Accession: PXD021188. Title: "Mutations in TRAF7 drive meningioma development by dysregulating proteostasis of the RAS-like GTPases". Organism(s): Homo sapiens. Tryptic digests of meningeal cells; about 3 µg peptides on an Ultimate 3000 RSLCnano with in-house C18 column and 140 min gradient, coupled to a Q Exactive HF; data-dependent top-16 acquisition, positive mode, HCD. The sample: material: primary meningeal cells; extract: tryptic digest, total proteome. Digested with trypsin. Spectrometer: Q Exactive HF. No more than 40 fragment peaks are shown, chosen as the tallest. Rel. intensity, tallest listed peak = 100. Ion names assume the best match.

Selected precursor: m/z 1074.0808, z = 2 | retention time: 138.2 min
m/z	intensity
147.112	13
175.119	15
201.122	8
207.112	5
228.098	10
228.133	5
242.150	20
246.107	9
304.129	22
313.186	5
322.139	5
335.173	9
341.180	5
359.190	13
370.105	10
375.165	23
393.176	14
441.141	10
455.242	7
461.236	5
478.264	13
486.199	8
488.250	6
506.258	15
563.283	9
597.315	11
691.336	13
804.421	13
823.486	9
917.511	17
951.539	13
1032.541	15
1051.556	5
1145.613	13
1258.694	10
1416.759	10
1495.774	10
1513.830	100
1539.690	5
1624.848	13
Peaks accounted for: 147.112 [y(1)+] | 335.173 [y(3)+] | 563.283 [y(5)+] | 691.336 [y(6)+] | 804.421 [y(7)+] | 917.511 [y(8)+] | 1032.541 [y(9)+] | 1145.613 [y(10)+] | 1258.694 [y(11)+] | 1416.759 [y(13)+] | 1513.830 [y(14)+] | 322.139 [b(3)+] | 393.176 [b(4)+] | 506.258 [b(5)+] | 1624.848 [y(15)-NH3+] | 304.129 [b(3)-H2O+] | 375.165 [b(4)-H2O+] | 488.250 [b(5)-H2O+] | 207.112 [a(2)+] | 478.264 [a(5)+] | 228.098 [internal SSA-H2O] | 228.133 [internal QV] | 242.150 [internal LQ] | 246.107 [internal SSA] | 313.186 [internal ALQ] | 359.190 [internal SSAL]
First choice: FSSALQPGTLLDLLQVEGMK (confidence 99%)
PTMs: none
Monoisotopic mass: 2146.1344 Da
Error: +5.9 ppm
Cleavages seen: 14 of 19
Taxon: Homo sapiens
Order taken from the database: F1-S3, G8-T9, V16-E17, G18-M19